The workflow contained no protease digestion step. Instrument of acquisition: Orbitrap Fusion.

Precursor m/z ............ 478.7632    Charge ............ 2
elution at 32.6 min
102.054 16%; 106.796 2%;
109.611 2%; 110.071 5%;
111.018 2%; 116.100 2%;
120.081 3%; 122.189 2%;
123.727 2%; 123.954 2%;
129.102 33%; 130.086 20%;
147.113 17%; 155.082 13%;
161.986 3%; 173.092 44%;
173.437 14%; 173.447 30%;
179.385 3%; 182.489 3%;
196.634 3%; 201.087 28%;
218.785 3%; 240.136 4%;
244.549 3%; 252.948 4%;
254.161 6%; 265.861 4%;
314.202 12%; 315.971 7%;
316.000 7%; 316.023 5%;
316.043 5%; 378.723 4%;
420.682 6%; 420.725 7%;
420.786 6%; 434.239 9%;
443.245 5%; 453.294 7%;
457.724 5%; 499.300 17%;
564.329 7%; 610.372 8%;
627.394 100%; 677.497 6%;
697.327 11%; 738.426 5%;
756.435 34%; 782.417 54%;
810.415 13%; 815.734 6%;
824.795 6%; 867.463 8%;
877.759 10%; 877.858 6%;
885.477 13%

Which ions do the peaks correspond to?
E immonium at 102.054 | y1-H2O at 129.102 | y1-NH3 at 130.086 | y1 at 147.113 | a2 at 173.092 | b2 at 201.087 | internal-PR at 254.161 | y6++ at 314.202 | y7++ at 378.723 | y8-H2O++ at 434.239 | y8++ at 443.245 | y6-NH3 at 610.372 | y6 at 627.394 | b7 at 697.327 | y7-H2O at 738.426 | y7 at 756.435 | a8 at 782.417 | b8 at 810.415 | y8-H2O at 867.463 | y8 at 885.477

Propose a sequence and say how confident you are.
AEEPRGGLK
P(correct): 99%